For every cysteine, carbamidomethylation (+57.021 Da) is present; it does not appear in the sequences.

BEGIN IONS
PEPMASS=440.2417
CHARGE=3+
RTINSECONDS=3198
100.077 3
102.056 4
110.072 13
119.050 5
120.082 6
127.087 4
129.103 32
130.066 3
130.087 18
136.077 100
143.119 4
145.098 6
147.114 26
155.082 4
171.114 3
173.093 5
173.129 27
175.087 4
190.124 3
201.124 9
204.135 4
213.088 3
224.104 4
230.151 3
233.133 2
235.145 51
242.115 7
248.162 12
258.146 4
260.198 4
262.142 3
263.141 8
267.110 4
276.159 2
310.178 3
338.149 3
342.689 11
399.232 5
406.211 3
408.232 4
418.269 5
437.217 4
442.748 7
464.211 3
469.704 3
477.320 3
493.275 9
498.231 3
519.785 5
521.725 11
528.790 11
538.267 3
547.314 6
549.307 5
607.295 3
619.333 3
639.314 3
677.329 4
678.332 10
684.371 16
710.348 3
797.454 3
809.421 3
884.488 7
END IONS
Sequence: YVATSIHEAVTK
Assignment confidence: confident
Other candidates: n/a
PTMs: none
Formula: C59H95N15O19
Theoretical neutral mass: 1317.6929 Da
Mass error: +7.9 ppm
Matched intensity: 71%
Bonds covered: 9 of 11
Organism: Homo sapiens
Measured neutral mass: 1317.703 Da
Order not fixed by the main ion series: Y1-V2, A9-V10
Marked peaks: 102.056 = Imm-E; 110.072 = Imm-H; 129.103 = y1-H2O; 130.087 = y1-NH3; 136.077 = Imm-Y; 143.119 = internal VA-CO; 145.098 = internal AT-CO; 147.114 = y1; 155.082 = internal AT-H2O; 171.114 = internal VA; 173.093 = internal AT; 201.124 = y4-NH3^2+; 230.151 = y2-H2O; 235.145 = a2; 248.162 = y2; 263.141 = b2; 267.110 = internal HE; 338.149 = internal HEA; 342.689 = y6^2+; 399.232 = y7^2+; 418.269 = y4; 437.217 = internal HEAV; 442.748 = y8^2+; 493.275 = y9^2+; 519.785 = y10-H2O^2+; 528.790 = y10^2+; 547.314 = y5; 684.371 = y6; 797.454 = y7; 884.488 = y8

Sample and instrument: Species sampled: Homo sapiens. Sample conditions: method: Q Exactive, LC-MS/MS. Fragmentation = HCD.